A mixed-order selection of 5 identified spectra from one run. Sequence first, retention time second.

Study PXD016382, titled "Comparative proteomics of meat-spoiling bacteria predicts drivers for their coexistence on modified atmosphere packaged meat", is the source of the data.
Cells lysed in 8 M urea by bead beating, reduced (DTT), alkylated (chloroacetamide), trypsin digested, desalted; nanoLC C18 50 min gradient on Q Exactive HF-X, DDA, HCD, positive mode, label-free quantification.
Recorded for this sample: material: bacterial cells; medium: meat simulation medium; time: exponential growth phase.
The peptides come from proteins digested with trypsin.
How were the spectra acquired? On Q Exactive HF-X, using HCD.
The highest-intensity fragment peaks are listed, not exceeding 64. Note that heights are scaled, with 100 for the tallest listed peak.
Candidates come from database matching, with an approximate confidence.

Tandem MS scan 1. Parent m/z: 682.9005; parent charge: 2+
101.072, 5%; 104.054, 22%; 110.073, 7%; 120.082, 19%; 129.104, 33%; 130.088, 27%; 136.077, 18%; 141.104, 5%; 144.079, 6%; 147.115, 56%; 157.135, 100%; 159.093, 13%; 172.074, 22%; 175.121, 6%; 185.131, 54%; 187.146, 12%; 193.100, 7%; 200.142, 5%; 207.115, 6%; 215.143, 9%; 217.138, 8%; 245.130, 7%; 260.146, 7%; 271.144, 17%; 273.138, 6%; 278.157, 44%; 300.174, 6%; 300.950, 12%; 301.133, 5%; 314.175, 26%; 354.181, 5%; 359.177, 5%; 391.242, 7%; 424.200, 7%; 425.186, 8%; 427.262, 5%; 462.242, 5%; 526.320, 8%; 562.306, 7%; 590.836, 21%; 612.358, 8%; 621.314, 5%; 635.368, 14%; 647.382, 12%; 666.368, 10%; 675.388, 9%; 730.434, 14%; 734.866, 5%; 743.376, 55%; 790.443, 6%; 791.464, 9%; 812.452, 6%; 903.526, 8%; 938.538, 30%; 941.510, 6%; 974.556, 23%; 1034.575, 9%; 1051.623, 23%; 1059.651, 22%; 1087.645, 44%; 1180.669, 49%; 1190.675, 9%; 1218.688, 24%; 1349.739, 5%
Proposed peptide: AIELFRPFIMK (confidence 99%)
Peak assignments: immonium M = 104.054, immonium F = 120.082, y1-H2O = 129.104, y1-NH3 = 130.088, y1 = 147.115, a2 = 157.135, b2 = 185.131, int(PF-CO) = 217.138, int(PF) = 245.130, y2-H2O = 260.146, y2 = 278.157, b3 = 314.175, y3 = 391.242, b4 = 427.262, y8++ = 526.320, y9++ = 590.836, y5 = 635.368, y10++ = 647.382, b6 = 730.434, y6 = 791.464, y7 = 938.538, b8 = 974.556, y8 = 1051.623, a9 = 1059.651, b9 = 1087.645, y9 = 1180.669, b10 = 1218.688
RT (min): 57.1

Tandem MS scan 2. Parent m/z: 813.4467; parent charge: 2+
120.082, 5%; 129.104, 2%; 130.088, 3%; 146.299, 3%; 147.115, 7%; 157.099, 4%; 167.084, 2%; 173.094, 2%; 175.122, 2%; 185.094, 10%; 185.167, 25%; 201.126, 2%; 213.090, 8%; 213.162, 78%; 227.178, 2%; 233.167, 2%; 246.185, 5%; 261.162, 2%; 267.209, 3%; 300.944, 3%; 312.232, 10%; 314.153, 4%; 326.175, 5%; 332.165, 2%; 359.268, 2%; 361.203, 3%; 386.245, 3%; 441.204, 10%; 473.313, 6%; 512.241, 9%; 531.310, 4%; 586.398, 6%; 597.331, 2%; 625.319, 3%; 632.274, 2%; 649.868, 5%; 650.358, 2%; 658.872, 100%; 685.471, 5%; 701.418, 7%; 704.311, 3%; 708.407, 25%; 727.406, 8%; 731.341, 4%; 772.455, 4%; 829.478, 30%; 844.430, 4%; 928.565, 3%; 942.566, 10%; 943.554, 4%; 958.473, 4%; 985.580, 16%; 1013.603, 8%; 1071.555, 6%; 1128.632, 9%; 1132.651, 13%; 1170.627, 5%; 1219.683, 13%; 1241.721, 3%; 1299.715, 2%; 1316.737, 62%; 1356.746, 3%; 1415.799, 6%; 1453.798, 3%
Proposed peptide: ATPDLDAIGAGLGIWR (confidence 99%)
Peak assignments: b2 = 173.094, y1 = 175.122, y2 = 361.203, y4 = 531.310, y6 = 701.418, y14++ = 727.406, y7 = 772.455, y8 = 829.478, y9 = 942.566, y10 = 1013.603, y11 = 1128.632, y12 = 1241.721, y13 = 1356.746, y14 = 1453.798
RT (min): 62.0

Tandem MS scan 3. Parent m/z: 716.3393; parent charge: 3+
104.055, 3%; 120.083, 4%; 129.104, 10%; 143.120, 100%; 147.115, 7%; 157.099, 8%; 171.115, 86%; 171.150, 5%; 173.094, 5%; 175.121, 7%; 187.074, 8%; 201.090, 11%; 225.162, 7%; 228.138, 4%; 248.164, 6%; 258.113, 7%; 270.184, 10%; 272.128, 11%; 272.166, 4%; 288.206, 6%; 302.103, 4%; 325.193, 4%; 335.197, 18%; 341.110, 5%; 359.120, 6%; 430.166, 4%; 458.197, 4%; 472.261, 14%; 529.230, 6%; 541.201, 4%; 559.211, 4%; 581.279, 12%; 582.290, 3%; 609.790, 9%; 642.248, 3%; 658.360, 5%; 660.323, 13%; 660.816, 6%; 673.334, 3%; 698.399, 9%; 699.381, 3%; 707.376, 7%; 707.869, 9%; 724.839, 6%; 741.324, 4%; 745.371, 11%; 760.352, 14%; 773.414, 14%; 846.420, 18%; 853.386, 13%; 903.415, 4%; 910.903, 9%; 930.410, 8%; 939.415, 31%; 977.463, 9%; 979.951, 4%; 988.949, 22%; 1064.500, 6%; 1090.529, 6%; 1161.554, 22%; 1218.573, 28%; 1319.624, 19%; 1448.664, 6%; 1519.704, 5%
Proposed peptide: AVVGDGEAETGPSMTSWHSTK (confidence 99%)
Peak assignments: immonium M = 104.055, y1-H2O = 129.104, a2 = 143.120, y1 = 147.115, int(VG) = 157.099, b2 = 171.115, int(EA-CO) = 173.094, int(GE) = 187.074, int(EA) = 201.090, y2 = 248.164, int(GEA) = 258.113, b3 = 270.184, int(VGD) = 272.128, int(DGE) = 302.103, y3 = 335.197, y4 = 472.261, y10++ = 581.279, y11++ = 609.790, y13++ = 724.839, y6 = 745.371, y14++ = 760.352, y7 = 846.420, y16++ = 853.386, y17++ = 910.903, y18-H2O++ = 930.410, y18++ = 939.415, y8 = 977.463, y19-H2O++ = 979.951, y19++ = 988.949, y9 = 1064.500, y10 = 1161.554, y11 = 1218.573, y12 = 1319.624, y13 = 1448.664, y14 = 1519.704
RT (min): 39.3

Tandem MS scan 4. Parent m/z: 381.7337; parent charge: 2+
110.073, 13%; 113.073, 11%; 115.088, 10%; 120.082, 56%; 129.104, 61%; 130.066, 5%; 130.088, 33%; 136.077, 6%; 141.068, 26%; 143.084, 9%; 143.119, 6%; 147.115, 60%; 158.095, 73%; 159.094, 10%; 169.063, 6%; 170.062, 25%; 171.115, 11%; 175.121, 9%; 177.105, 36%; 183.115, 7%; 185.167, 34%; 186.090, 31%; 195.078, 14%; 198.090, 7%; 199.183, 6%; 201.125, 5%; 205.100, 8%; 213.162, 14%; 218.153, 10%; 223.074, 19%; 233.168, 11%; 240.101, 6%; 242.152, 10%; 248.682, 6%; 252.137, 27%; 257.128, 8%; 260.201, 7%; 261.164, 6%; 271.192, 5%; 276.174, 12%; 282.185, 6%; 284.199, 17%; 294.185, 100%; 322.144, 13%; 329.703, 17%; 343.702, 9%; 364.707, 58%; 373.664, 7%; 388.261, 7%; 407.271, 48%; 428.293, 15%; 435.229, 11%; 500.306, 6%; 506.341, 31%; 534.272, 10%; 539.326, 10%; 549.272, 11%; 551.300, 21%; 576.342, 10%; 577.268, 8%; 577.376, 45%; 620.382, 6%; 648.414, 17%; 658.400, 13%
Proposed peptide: NAAVIFK (confidence 99%)
Peak assignments: int(AA-CO) = 115.088, immonium F = 120.082, y1-H2O = 129.104, y1-NH3 = 130.088, int(AA) = 143.084, int(AV-CO) = 143.119, y1 = 147.115, a2 = 158.095, b2-NH3 = 169.063, int(AV) = 171.115, int(VI-CO) = 185.167, b2 = 186.090, int(VI) = 213.162, int(IF-CO) = 233.168, b3-NH3 = 240.101, int(AAV) = 242.152, b3 = 257.128, int(IF) = 261.164, y2-H2O = 276.174, int(AVI) = 284.199, y2 = 294.185, y3 = 407.271, y4 = 506.341, y5 = 577.376, y6 = 648.414
RT (min): 38.5

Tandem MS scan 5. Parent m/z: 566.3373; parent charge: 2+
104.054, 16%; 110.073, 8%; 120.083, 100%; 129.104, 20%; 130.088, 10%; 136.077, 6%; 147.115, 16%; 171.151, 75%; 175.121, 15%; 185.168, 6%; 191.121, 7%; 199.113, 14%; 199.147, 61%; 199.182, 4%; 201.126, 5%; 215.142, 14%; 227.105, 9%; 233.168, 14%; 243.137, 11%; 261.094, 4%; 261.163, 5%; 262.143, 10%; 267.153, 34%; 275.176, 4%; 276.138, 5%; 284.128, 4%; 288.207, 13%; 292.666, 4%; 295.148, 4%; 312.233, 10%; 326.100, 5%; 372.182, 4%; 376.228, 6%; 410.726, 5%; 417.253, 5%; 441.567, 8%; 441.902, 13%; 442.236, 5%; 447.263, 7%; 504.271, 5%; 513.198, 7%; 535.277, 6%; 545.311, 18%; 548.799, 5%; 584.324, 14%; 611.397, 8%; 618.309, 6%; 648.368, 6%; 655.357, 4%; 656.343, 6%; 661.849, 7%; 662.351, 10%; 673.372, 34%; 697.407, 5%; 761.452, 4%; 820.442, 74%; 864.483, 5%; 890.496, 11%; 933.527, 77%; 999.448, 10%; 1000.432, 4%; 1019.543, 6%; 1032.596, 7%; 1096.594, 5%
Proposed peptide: VVIFQQEIR (confidence 99%)
Peak assignments: immonium F = 120.083, a2 = 171.151, y1 = 175.121, b2 = 199.147, int(EI-CO) = 215.142, int(IF-CO) = 233.168, int(EI) = 243.137, int(IF) = 261.163, int(FQ) = 276.138, y2 = 288.207, b3 = 312.233, y6++ = 410.726, y3 = 417.253, y4 = 545.311, y5-H2O = 655.357, y5-NH3 = 656.343, y5 = 673.372, b6-H2O = 697.407, y6 = 820.442, y7 = 933.527, y8 = 1032.596
RT (min): 46.9